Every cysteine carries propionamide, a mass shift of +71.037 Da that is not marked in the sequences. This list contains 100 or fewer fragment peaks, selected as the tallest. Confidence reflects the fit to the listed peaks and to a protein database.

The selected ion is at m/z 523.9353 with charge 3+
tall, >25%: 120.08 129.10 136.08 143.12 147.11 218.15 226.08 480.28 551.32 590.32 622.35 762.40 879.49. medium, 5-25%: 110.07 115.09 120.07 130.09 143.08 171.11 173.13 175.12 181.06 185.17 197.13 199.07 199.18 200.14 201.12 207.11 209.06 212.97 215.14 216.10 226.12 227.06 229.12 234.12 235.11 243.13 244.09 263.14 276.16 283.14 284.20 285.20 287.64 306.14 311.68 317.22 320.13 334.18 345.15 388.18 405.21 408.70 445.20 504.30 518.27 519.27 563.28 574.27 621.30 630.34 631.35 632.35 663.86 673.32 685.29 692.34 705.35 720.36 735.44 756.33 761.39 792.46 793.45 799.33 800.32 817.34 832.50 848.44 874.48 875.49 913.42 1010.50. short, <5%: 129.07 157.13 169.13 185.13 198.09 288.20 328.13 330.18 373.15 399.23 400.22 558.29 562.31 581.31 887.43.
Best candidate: ENFGDKSGLAAYVAK 99%
Mods: none
Monoisotopic mass: 1568.7835 Da
Error: +0.4 ppm
Share of listed intensity explained: 62%
Cleavages seen: 12 of 14
Source protein: (S)-2-hydroxy-acid oxidase (HAO1, E1BC79)
Position in protein: 197-211
Peak labels:
m/z 120.08: imm(F)
m/z 129.10: y1-H2O
m/z 622.35: y6
m/z 136.08: imm(Y)
m/z 551.32: y5
m/z 218.15: y2
m/z 480.28: y4
m/z 147.11: y1
m/z 226.08: b2-H2O
m/z 143.12: int. GL-CO
m/z 590.32: y12++
m/z 879.49: y9
m/z 317.22: y3
m/z 171.11: int. GL
m/z 663.86: y13++
m/z 244.09: b2
m/z 817.34: b8-H2O
m/z 201.12: y2-NH3
m/z 130.09: y1-NH3
m/z 334.18: int. AYV
m/z 792.46: y8
m/z 306.14: int. AAY
m/z 276.16: y5++
m/z 115.09: int. AA-CO
m/z 405.21: int. AAYV
m/z 200.14: y2-H2O
m/z 504.30: y10++
m/z 235.11: int. AY
m/z 207.11: int. AY-CO
m/z 320.13: int. FGD
m/z 216.10: a2
m/z 143.08: int. AA
m/z 735.44: y7
m/z 263.14: int. YV
m/z 227.06: b2-NH3
m/z 388.18: int. GDKS
m/z 311.68: y6++
m/z 185.13: int. LA
m/z 157.13: int. LA-CO
m/z 373.15: b3-H2O

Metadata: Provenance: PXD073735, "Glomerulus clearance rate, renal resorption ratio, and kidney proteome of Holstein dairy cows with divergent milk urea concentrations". The analysed material came from Bos taurus. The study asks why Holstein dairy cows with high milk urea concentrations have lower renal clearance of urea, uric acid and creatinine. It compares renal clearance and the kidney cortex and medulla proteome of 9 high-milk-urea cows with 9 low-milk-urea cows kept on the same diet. Experimental condition: strain: German Holstein; material: kidney cortex and medulla; medium: total mixed ration, 15% crude protein. Proteins were cut into peptides with trypsin. The experiment used Q Exactive HF as its mass spectrometer.